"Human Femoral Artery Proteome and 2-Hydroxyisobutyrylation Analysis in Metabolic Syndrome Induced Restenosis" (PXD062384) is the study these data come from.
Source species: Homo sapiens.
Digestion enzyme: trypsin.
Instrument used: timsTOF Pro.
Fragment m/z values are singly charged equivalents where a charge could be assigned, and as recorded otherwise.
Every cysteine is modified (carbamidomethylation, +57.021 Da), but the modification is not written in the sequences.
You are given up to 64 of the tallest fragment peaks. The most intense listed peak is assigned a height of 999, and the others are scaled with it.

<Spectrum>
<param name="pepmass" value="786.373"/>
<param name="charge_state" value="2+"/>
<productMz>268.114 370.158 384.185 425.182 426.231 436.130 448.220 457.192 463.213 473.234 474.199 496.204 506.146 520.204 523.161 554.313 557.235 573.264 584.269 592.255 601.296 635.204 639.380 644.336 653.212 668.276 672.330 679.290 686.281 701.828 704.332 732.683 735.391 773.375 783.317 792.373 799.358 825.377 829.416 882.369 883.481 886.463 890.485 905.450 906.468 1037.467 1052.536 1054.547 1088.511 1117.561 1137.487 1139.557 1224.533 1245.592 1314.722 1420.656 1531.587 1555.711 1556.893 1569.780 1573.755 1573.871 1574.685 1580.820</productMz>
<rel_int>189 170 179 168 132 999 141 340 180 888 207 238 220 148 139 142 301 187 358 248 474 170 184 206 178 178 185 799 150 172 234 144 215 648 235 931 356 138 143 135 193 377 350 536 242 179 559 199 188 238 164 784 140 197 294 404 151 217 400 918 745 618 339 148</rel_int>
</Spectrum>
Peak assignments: 473.234 (y5); 601.296 (y6); 672.330 (y7); 773.375 (y8); 886.463 (y9); 1245.592 (y12); 557.235 (b4); 686.281 (b5); 799.358 (b6); 584.269 (y6-NH3); 668.276 (b5-H2O)
Call: (+26.02)-NWETEITAQPDGGK - 85%; or another sequence or form - 15%
Modified residues: an acetaldehyde adduct on the N-terminus | Theoretical neutral mass: 1570.7264 Da | Backbone bonds with an ion: 7 of 13 | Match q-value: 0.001 | From protein: Tetranectin (CLEC3B, P05452) | Location: 156-169 | Organism: Homo sapiens